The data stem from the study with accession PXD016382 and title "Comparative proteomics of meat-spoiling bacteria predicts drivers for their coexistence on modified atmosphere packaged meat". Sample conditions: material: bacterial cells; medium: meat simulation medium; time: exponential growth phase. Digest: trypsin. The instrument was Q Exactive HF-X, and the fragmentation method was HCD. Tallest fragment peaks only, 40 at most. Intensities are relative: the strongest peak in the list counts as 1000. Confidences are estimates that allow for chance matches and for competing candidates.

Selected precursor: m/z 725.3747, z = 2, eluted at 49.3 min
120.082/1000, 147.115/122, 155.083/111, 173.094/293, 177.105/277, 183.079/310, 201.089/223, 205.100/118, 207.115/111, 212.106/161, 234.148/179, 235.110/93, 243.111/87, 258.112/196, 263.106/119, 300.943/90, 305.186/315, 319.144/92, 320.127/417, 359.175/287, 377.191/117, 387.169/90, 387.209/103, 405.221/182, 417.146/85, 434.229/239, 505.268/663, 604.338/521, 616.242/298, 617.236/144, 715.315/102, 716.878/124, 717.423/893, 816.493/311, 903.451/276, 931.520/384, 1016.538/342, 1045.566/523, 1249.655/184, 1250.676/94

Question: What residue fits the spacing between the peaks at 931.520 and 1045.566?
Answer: The step is 114.046; asparagine (N) has residue mass 114.043 and matches it.

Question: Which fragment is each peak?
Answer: y1 +K at 147.12, y2 +S at 234.15, y3 +A at 305.19, y4 +E at 434.23, y5 +A at 505.27, y6 +V at 604.34, y7 +L at 717.42, y8 +V at 816.49, y9 +D at 931.52, y10 +N at 1045.57, y12 +GF at 1249.66, b2 +EA at 201.09, b3 +G at 258.11, b2-18 at 183.08, b4-18 at 387.17, b6-18 at 616.24, b7-18 at 715.32, a2 at 173.09, int. GF-28 at 177.11, int. GF at 205.10, int. GFN at 319.14, Imm-F at 120.08

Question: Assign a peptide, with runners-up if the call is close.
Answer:
* EAGFNDVLVAEASK - 99%